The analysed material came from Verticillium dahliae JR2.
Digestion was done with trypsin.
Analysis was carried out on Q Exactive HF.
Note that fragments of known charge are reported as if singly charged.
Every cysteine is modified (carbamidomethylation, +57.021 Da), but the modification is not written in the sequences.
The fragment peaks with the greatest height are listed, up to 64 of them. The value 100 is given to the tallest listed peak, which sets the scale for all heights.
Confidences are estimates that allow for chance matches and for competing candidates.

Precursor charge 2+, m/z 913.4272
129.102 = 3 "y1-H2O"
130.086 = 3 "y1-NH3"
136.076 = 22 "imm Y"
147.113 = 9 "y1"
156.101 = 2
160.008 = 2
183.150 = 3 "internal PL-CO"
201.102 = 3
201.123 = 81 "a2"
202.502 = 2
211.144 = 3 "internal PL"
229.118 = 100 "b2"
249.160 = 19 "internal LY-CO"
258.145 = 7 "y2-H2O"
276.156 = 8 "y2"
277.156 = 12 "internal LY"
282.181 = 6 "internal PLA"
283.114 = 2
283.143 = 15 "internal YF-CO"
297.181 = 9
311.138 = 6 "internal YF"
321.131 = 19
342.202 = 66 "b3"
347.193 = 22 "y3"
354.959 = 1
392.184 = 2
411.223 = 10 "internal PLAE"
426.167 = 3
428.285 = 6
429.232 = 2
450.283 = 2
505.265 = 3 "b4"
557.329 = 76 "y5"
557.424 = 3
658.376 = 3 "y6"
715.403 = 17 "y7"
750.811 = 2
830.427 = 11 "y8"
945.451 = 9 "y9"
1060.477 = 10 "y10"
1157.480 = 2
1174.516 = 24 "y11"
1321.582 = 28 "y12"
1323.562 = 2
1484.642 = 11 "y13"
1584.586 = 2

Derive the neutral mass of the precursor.
(m/z − 1.00728) × 2 = 1824.840 Da.

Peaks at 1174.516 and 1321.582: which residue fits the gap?
The match is phenylalanine (F): gap 147.066, residue mass 147.068.

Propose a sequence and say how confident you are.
{"DILYFNDDDGTPLAEK": 0.99}

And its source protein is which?
6-phosphogluconate dehydrogenase, decarboxylating (VDGE_04413, A0A444S3I9), residues 267 to 282 (other genes whose proteins hold it: 1).

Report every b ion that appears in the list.
b2, b3 and b4.

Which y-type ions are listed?
y1, y2, y3, y5, y6, y7, y8, y9, y10, y11, y12 and y13.